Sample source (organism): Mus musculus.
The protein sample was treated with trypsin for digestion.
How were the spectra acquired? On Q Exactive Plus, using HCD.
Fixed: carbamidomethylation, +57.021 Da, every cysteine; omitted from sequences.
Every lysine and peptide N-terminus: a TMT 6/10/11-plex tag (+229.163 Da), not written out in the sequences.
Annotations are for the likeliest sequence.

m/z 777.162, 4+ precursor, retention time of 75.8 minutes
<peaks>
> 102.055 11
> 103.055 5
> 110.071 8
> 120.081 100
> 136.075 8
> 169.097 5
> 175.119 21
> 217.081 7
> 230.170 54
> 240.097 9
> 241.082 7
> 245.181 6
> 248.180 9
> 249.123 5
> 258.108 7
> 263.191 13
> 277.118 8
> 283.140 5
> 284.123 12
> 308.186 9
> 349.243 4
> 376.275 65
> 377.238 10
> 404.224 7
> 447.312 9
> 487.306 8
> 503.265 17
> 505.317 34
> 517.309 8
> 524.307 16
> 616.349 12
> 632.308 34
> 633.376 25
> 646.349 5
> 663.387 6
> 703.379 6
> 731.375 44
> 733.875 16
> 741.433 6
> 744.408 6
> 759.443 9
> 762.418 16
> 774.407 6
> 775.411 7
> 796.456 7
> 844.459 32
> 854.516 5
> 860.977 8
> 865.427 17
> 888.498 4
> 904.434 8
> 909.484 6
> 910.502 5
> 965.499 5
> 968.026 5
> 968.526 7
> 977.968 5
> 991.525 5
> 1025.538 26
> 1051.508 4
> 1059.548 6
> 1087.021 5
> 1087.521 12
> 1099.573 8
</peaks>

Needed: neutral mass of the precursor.
3104.619 Da. Working: subtract the proton mass 1.00728 from the m/z, then multiply by 4.

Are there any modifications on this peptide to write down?
No modification to report.

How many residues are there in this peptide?
21 residues.

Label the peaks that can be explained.
imm F: 120.081
y1: 376.275
cleaved tag: 230.170
b5: 731.375
y2: 505.317
b4: 632.308
b6: 844.459
b15 2+: 1025.538
y3: 633.376
b3: 503.265
y4: 762.418
y3-NH3: 616.349
imm E: 102.055
internal EQ-H2O: 240.097
y3-H2O 2+: 308.186
y2-H2O: 487.306
b12 2+: 860.977
internal FE: 277.118
b11 2+: 796.456
internal EQ: 258.108
b14 2+ isotope: 968.526
a5: 703.379
y5: 909.484
y4-H2O: 744.408
internal FE-CO: 249.123
b14 2+: 968.026
b7: 991.525

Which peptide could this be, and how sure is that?
SADEVLFSGVKEVDDFFEQEK - secure

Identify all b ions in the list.
b3, b4, b5, b6, b7, b11, b12, b14 and b15.

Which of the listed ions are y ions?
y1, y2, y3, y4 and y5.